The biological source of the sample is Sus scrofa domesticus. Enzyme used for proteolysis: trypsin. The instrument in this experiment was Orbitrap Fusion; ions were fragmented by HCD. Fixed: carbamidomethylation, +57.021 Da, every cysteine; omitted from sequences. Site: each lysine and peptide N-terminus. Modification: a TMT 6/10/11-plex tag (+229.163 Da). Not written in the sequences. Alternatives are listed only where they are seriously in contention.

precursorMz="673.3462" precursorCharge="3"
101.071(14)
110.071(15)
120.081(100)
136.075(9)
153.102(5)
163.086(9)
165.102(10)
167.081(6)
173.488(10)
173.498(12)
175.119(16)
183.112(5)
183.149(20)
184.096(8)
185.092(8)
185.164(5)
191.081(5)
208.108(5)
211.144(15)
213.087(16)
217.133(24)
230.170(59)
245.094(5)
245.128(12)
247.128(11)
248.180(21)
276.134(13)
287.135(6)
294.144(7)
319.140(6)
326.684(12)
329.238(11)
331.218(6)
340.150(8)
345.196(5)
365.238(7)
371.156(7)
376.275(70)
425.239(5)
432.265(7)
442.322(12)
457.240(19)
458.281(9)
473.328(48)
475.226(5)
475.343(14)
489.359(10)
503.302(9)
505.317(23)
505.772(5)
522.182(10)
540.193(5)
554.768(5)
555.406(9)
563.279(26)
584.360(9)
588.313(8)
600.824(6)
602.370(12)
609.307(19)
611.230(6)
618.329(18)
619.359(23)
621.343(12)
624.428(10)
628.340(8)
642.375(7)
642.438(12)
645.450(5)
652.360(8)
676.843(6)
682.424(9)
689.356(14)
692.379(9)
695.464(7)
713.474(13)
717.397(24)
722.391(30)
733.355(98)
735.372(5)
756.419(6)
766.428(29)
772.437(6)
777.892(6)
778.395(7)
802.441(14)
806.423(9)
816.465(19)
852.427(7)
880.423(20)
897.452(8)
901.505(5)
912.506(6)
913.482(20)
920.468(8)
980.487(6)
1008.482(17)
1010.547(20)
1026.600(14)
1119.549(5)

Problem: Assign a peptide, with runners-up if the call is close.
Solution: TTADDFQPFFNEK (firm, 99%)

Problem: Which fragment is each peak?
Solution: [(101.071, "imm Q"), (120.081, "imm F"), (230.170, "whole tag"), (331.218, "b1"), (376.275, "y1"), (432.265, "b2"), (503.302, "b3"), (505.317, "y2"), (563.279, "y12 3+"), (618.329, "b4"), (619.359, "y3"), (733.355, "b5"), (766.428, "y4"), (852.427, "a6"), (880.423, "b6"), (980.487, "a7"), (1008.482, "b7"), (1010.547, "y6")]